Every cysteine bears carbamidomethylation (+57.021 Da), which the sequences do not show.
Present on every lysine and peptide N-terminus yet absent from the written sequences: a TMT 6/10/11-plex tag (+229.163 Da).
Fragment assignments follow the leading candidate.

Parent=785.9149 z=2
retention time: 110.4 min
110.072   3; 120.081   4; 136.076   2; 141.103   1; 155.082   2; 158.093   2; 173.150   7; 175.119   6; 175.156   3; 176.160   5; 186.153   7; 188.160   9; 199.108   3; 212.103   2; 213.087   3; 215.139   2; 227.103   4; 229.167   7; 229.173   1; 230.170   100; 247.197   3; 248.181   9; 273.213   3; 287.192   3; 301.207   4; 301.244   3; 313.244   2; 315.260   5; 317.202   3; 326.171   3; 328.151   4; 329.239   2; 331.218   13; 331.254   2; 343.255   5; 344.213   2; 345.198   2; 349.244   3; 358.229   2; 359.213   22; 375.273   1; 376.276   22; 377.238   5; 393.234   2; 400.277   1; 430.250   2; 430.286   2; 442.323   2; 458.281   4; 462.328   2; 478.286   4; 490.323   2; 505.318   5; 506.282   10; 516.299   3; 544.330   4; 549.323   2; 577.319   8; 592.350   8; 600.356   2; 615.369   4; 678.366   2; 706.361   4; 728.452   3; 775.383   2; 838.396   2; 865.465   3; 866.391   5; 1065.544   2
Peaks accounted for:
mz,ion
230.17,intact tag
359.21,b1
376.28,y1
331.22,a1
506.28,b2
577.32,b3
592.35,y3
866.39,b5
505.32,y2
706.36,b4
120.08,imm. F
478.29,a2
865.47,y5
678.37,a4
838.40,a5
344.21,y4-H2O^2
1065.54,y7
549.32,a3
Proposed sequence: EFAECISEK
Assignment confidence: secure, 99%
Modifications: only the fixed ones; Elemental formula: C63[13C]8H113N13[15N]2O22S; Calculated mass: 1569.8114 Da; Explained intensity: 57%; Bonds covered: 8 of 8; Neutral mass: 1569.815 Da

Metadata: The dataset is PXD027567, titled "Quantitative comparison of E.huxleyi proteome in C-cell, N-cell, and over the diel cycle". This one is from Emiliania huxleyi. Protease for the digest: trypsin. Instrument = Q Exactive HF; fragmentation = HCD.